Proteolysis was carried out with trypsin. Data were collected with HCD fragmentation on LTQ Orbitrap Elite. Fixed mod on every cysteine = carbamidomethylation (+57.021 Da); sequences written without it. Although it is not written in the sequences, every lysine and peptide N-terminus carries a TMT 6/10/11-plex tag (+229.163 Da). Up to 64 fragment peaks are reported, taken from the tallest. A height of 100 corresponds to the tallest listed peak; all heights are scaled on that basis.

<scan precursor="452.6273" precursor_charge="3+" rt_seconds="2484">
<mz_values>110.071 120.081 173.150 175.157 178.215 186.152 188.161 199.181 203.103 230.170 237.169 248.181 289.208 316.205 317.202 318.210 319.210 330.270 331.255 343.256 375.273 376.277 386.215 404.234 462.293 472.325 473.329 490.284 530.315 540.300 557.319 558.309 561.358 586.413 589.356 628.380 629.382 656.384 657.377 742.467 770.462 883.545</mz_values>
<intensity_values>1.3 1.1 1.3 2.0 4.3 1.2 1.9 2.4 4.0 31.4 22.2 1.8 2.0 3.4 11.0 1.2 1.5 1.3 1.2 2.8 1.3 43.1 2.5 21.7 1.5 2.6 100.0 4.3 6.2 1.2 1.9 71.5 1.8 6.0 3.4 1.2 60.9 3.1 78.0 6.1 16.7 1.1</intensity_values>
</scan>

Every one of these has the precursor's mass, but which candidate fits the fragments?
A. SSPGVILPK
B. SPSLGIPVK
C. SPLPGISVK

Option A.

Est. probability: 99%
Peak identities:
ion	m/z
y1	376.277
y2	473.329
y2 2+	237.169
y3	586.413
b1	317.202
b2	404.234
b4	558.309
b5	657.377
b6	770.462
b7	883.545
b4-H2O	540.300
a1	289.208
a4	530.315
a5	629.382
a6	742.467
intact tag	230.170